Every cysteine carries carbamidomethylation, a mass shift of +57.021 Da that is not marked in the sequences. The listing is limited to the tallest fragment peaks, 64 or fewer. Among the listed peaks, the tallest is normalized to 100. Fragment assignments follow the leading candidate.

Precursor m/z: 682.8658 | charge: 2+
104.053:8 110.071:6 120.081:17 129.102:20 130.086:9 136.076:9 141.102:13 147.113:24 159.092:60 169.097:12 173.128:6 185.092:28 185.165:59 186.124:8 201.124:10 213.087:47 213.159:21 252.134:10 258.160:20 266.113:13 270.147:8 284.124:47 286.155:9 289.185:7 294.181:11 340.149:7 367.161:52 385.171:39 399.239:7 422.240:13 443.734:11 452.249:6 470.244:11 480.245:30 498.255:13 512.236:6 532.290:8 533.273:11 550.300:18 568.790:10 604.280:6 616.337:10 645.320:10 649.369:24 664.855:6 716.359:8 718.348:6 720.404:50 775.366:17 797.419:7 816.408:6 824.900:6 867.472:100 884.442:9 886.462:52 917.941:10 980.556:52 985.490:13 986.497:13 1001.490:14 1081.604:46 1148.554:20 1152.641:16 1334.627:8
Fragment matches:
* 147.113 = y1
* 294.181 = y2
* 422.240 = y3
* 550.300 = y4
* 649.369 = y5
* 720.404 = y6
* 867.472 = y7
* 980.556 = y8
* 1081.604 = y9
* 1152.641 = y10
* 213.087 = b2
* 284.124 = b3
* 385.171 = b4
* 498.255 = b5
* 645.320 = b6
* 716.359 = b7
* 129.102 = y1-H2O
* 130.086 = y1-NH3
* 532.290 = y4-H2O
* 533.273 = y4-NH3
* 266.113 = b3-H2O
* 367.161 = b4-H2O
* 480.245 = b5-H2O
* 797.419 = b8-H2O
* 185.092 = a2
* 141.102 = int. PA-CO
* 169.097 = int. PA
* 252.134 = int. PAT-H2O
* 270.147 = int. PAT
* 120.081 = F immonium
Likeliest peptide: DPATLFAVQQFK
Match probability: 99%
Alternatives: none found
Molecular formula: C64H97N15O18
Matched intensity: 61%
Order not fixed by the main ion series: D1-P2
Apparently also in the isolation window: VIWVNTWFDPGKEADAAK, 3+, precursor 683.01. Ions: b2 213.159, y3 289.185, b3 399.239, y9 886.462, y10 1001.490, y11 1148.554

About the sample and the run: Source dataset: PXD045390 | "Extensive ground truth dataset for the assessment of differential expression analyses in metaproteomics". Digestion was done with trypsin. The fragmentation method was HCD, and the measurements were made on Orbitrap Exploris 480.